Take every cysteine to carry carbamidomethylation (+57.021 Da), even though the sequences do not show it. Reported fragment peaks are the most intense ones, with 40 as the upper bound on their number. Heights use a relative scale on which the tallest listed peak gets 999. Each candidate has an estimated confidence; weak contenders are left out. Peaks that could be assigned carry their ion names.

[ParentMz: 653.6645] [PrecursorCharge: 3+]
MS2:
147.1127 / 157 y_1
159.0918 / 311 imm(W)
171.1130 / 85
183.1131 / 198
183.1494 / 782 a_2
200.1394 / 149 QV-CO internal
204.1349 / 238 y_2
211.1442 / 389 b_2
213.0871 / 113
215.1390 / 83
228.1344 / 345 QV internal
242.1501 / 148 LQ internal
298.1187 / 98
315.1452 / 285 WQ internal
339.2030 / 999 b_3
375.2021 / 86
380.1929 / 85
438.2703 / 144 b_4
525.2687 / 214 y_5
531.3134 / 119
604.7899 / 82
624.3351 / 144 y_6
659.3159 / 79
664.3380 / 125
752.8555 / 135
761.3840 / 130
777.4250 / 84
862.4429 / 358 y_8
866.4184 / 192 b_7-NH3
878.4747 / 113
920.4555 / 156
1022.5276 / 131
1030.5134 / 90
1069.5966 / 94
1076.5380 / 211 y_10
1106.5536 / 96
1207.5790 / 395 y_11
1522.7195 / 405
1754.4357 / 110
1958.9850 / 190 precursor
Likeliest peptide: PLQVWQMDVTHVSSFGK - firm
Modified residues: none; Elemental formula: C89H135N23O25S; Calculated monoisotopic mass: 1957.9720 Da; Stretches of unproven order: P1-L2, W5-Q6, D8-V9, T10-H11, S13-F15

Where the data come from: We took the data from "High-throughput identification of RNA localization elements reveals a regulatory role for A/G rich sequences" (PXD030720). Sample origin: Mus musculus. The study identifies RNA sequence elements in mouse 3′ UTRs that direct transcripts to neurites, using a massively parallel reporter assay in neuronal cell lines. Proteins binding the identified localization elements were found by pull-down with desthiobiotinylated RNA probes from lysates of differentiated CAD or N2a cells, followed by LC-MS/MS. Conditions of this sample: material: RNA pull-down eluate from differentiated neuronal cell lysate; extract: desthiobiotinylated RNA affinity purification. The proteins underwent trypsin digestion. The data come from Q Exactive HF. Fragments with a clear isotope pattern were recalculated as singly charged ions.